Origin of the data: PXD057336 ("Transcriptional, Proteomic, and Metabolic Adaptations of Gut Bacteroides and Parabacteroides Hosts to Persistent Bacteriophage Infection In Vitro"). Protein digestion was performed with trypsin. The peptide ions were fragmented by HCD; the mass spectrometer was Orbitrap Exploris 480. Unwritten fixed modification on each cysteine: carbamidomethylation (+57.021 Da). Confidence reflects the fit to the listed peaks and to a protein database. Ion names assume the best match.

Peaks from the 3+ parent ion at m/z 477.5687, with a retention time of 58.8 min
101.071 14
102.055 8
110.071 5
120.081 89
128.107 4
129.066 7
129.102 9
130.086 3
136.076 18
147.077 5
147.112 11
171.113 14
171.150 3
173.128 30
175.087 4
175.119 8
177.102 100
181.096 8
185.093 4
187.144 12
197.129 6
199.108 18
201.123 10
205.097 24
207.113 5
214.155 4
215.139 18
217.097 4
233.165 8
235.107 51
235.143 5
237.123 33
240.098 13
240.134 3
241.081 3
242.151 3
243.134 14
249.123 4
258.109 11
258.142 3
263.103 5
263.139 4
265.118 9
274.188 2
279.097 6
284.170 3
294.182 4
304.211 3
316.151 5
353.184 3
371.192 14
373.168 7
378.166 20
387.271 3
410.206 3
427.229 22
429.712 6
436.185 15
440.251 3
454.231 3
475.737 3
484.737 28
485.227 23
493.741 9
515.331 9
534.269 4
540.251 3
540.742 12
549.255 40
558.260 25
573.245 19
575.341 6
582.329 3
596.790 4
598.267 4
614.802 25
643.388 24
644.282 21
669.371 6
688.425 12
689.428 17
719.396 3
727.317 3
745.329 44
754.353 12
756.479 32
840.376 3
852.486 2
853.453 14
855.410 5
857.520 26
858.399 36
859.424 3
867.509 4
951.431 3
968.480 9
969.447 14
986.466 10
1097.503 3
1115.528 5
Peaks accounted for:
147.112	y1 +K
284.170	y2 +H
582.329	y5 +GIQ
669.371	y6 +S
853.453	y8 +PS
427.229	y8^2
968.480	y9 +D
484.737	y9^2
263.103	b2 +DF
129.102	y1-H2O
130.086	y1-NH3
475.737	y9-H2O^2
235.107	a2
240.134	int(SGI-H2O)
258.142	int(SGI)
316.151	int(SID)
101.071	imm. Q
110.071	imm. H
120.081	imm. F
Peptide: DFSIDPSSGIQHK (firm, 99%)
Modified residues: none
Bonds covered: 7 of 12
Precursor neutral mass: 1429.684 Da
Residues the ladder does not order: D1-F2, S3-I4, P6-S7, G9-Q11
Likely interfering peptide: PTIQQLVR (2+, m/z 477.79): y1 175.119, b2 199.108, y2 274.188, y3 387.271, b4 440.251, y4 515.331, y5 643.388, y7 857.520